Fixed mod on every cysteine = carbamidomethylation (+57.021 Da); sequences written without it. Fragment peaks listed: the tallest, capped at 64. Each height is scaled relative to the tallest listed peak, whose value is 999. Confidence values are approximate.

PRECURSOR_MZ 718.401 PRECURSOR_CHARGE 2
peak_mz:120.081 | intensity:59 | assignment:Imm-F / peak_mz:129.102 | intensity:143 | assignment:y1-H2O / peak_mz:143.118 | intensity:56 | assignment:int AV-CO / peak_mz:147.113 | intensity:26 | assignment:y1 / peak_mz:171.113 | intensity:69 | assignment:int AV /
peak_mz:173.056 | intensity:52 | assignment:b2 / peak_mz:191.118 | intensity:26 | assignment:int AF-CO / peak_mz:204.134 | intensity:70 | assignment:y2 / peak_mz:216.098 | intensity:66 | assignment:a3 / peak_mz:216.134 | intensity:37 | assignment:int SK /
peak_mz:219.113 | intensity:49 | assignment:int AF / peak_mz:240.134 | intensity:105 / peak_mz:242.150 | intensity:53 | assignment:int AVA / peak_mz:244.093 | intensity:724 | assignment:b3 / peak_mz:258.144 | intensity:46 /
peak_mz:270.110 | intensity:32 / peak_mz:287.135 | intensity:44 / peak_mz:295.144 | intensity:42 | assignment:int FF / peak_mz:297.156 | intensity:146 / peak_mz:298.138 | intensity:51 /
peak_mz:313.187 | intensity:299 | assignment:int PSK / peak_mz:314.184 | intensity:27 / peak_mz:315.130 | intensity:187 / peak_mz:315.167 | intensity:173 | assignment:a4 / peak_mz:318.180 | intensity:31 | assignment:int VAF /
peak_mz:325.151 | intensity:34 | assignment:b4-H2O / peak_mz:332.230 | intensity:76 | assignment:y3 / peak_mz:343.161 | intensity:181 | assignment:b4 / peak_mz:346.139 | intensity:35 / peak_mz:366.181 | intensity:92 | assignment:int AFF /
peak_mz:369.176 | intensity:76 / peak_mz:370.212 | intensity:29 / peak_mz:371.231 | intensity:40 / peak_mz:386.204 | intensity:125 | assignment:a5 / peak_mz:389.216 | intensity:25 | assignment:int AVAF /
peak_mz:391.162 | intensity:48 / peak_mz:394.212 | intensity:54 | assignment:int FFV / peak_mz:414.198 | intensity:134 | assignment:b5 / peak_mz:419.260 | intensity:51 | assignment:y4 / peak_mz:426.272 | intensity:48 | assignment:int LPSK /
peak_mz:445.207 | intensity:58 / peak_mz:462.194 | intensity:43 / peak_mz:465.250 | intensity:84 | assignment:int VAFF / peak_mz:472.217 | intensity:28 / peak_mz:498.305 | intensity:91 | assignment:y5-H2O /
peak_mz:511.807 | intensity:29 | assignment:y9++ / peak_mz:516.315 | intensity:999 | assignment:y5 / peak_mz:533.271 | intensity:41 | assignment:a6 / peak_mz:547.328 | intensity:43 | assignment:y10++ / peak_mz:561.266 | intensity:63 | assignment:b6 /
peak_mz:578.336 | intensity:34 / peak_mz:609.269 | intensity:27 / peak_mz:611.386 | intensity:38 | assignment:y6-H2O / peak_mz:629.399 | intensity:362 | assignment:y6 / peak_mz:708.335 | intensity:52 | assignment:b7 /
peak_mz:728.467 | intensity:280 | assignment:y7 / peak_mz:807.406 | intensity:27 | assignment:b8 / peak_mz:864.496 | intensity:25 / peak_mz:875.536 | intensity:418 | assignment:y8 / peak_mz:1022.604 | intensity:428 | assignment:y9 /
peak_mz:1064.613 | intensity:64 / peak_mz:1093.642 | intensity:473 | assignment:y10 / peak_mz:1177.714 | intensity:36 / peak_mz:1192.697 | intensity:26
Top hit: GDAVAFFVLPSKGK, 99%
Modifications: none; Calculated mass: 1434.7871 Da; Share of listed intensity explained: 84%; Cleavages seen: 12 of 13; Neutral mass: 1434.787 Da

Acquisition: Experimental condition: run type: standard. Precursors were fragmented using HCD. No biological sample was used; the peptides were synthesised.